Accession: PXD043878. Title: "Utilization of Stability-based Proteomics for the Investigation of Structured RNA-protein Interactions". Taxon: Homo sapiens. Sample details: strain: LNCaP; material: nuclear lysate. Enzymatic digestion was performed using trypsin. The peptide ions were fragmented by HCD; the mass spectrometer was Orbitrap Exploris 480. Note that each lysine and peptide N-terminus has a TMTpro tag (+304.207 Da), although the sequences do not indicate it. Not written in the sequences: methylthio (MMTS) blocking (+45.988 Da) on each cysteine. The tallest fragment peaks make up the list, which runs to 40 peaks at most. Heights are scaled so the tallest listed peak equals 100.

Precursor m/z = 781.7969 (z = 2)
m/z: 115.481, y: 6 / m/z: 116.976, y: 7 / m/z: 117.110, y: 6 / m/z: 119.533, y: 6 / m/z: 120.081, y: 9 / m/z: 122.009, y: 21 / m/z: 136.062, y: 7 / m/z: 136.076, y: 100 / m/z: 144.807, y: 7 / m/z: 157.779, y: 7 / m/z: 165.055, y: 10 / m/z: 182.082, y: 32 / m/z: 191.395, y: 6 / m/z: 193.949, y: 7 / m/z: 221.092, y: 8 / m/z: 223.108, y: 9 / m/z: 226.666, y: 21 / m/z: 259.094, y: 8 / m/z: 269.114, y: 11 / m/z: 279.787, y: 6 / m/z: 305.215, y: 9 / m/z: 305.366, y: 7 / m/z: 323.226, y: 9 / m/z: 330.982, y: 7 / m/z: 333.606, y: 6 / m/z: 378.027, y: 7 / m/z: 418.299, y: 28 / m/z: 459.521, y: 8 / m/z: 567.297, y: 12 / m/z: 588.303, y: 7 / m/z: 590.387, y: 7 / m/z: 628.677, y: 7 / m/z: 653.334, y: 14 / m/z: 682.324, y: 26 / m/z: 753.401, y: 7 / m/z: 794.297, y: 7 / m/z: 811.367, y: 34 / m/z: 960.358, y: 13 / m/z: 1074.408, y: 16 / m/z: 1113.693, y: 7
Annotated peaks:
136.076  imm(Y)
182.082  y1
221.092  int YG
269.114  y2
305.215  whole tag
418.299  b1
567.297  b2
682.324  b3
811.367  b4
960.358  b5
1074.408  b6
Possible peptides: {"ICDECNYGSY": 0.99}
Mods: only the fixed ones; Formula: C58[13C]7H96N12[15N]2O22S4; Monoisotopic mass: 1561.5882 Da; Precursor mass error: -5.7 ppm; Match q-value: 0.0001; Protein's organism: Homo sapiens; Termini: one end was not made by the enzyme; Residues the ladder does not order: Y7-G8